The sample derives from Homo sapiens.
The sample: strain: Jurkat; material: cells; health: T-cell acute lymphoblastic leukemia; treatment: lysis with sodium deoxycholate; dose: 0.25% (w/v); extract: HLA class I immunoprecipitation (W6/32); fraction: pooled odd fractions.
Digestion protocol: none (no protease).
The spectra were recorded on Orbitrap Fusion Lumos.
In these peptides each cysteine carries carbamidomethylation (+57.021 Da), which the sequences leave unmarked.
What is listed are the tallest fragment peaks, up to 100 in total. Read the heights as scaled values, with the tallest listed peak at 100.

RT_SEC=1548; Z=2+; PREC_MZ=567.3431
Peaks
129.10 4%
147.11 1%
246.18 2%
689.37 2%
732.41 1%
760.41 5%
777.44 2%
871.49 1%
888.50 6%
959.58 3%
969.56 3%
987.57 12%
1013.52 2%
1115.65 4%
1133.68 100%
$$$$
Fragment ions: 129.10: y1-H2O, 147.11: y1, 246.18: y2, 689.37: b6, 732.41: a7, 760.41: b7, 888.50: b8, 959.58: a9, 969.56: b9-H2O, 987.57: b9, 1133.68: p
Possible identities: {"RVFTGQAKVK": "highly likely"}
Chemical formula: C51H88N16O13 | Calculated mass: 1132.6717 Da | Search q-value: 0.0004 | Protein: tRNA (guanine(26)-N(2))-dimethyltransferase (TRMT1, Q9NXH9) | Organism: Homo sapiens | Stretches of unproven order: R1-Q6